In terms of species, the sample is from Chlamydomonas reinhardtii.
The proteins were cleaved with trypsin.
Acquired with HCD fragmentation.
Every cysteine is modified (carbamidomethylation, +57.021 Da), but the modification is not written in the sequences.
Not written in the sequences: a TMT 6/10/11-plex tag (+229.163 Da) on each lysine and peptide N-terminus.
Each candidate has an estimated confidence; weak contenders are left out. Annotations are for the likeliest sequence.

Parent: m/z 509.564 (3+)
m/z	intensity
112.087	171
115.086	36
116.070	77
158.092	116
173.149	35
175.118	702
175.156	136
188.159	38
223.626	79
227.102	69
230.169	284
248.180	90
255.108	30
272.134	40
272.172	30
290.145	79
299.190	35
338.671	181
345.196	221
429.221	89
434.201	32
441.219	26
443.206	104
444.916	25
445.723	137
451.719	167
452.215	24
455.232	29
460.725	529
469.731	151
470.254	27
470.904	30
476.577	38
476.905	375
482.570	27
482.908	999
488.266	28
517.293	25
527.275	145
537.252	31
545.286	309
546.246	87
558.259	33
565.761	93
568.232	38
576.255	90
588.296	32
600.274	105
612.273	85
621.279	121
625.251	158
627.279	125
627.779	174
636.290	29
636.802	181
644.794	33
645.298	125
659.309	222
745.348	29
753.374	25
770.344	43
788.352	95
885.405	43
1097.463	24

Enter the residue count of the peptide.
12 residues.

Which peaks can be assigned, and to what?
[(175.118, "y1"), (290.145, "y2"), (223.626, "y3++"), (338.671, "y5++"), (451.719, "y7++"), (537.252, "y10++"), (565.761, "y11++"), (568.232, "b4"), (625.251, "b5"), (158.092, "y1-NH3"), (272.134, "y2-H2O"), (429.221, "y3-NH3"), (558.259, "y4-NH3"), (659.309, "y5-NH3"), (788.352, "y6-NH3"), (885.405, "y7-NH3"), (443.206, "y7-NH3++"), (470.254, "b4-H3PO4"), (527.275, "b5-H3PO4"), (753.374, "b7-H3PO4"), (476.905, "prec-H3PO4+++"), (112.087, "R-NH3 immonium"), (230.169, "intact tag")]

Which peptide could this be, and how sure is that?
S[+79.9663]GGGGPETERDR
Match confidence: 0.99
Other contenders: none

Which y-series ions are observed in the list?
y1, y2, y3, y5, y7, y10 and y11.

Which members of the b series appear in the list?
b4 and b5.

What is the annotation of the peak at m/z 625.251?
At m/z 625.251 the ion is b5, which denotes the first 5 residues (SGGGG), charge 1+.